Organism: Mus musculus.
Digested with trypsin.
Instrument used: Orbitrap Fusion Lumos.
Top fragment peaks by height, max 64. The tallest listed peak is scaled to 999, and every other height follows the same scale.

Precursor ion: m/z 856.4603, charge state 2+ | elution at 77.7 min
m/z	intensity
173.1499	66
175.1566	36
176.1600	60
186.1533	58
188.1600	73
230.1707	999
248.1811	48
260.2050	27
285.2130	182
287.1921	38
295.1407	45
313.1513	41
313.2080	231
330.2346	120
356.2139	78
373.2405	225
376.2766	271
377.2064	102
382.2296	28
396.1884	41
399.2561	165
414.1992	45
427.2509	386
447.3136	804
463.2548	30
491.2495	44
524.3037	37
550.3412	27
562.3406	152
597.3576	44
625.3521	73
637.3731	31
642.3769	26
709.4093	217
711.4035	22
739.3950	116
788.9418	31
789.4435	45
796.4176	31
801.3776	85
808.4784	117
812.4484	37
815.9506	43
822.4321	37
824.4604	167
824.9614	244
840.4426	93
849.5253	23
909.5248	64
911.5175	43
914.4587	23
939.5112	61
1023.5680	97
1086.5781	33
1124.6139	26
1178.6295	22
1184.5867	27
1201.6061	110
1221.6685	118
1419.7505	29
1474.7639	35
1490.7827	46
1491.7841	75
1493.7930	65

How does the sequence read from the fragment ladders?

For precursor m/z 856.4603 and charge 2+: neutral mass 1710.906 Da.

y ions, from the C-terminus, starting at water plus a proton (19.018):
y1 376.2766: +357.2588 = K(+229.16)
y2 447.3136: +71.0370 = A
y3 562.3406: +115.0270 = D
y4 709.4093: +147.0687 = F
y5 808.4784: +99.0691 = V
y6 909.5248: +101.0464 = T
y7 1023.5680: +114.0432 = N
y8 1124.6139: +101.0459 = T
y9 1221.6685: +97.0546 = P
Final y -> MH+: 490.24 = tentatively C(+57.02) + T, or M(+15.99) + N, after taking off the terminal +229.16, order unknown

b series, reading in from the N-terminus, initial value a proton (1.007):
b1 377.2064: +376.1991 = M(+15.99) with the terminal +229.16
b2 491.2495: +114.0431 = N

The peptide (+229.16)-M(+15.99)NPTNTVFDAK(+229.16) is the match, with a theoretical mass of 1710.902 Da.

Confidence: very strong, 99%
Peak annotations:
ion	m/z
y1	376.2766
y2	447.3136
y3	562.3406
y4	709.4093
y5	808.4784
y6	909.5248
y7	1023.5680
y8	1124.6139
y9	1221.6685
b1	377.2064
b2	491.2495
b2-CH4SO	427.2509
b3-CH4SO	524.3037
b4-CH4SO	625.3521
b5-CH4SO	739.3950
b6-CH4SO	840.4426
b7-CH4SO	939.5112
b8-CH4SO	1086.5781
b9-CH4SO	1201.6061
a2	463.2548
precursor-CH4SO^2	824.4604
internal-NPT-H2O	295.1407
internal-NPT	313.1513
internal-PTNT	414.1992
tag ion	230.1707
precursor-CH4SO^2+i	824.9614